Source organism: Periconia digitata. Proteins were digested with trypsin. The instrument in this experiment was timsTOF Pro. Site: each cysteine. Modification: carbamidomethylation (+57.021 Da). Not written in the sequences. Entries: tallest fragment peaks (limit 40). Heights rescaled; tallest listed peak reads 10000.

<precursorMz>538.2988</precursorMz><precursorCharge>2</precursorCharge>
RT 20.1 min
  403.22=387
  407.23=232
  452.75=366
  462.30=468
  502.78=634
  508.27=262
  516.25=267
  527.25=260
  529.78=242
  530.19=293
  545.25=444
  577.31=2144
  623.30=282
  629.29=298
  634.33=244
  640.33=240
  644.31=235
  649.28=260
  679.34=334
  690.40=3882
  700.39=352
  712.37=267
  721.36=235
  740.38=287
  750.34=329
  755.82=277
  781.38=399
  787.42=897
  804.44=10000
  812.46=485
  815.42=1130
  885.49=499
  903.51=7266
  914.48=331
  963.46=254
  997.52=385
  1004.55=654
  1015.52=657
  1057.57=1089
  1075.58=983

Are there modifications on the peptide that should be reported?
No modification to report.

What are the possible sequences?
ATVNLDTTIK (99%)

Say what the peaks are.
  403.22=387 ?
  407.23=232 ?
  452.75=366 ?
  462.30=468 y4
  502.78=634 y9++
  508.27=262 ?
  516.25=267 ?
  527.25=260 ?
  529.78=242 precursor-NH3++
  530.19=293 ?
  545.25=444 ?
  577.31=2144 y5
  623.30=282 ?
  629.29=298 ?
  634.33=244 ?
  640.33=240 ?
  644.31=235 ?
  649.28=260 ?
  679.34=334 ?
  690.40=3882 y6
  700.39=352 ?
  712.37=267 ?
  721.36=235 ?
  740.38=287 ?
  750.34=329 ?
  755.82=277 ?
  781.38=399 ?
  787.42=897 y7-NH3
  804.44=10000 y7
  812.46=485 ?
  815.42=1130 ?
  885.49=499 y8-H2O
  903.51=7266 y8
  914.48=331 ?
  963.46=254 ?
  997.52=385 ?
  1004.55=654 y9
  1015.52=657 ?
  1057.57=1089 ?
  1075.58=983 ?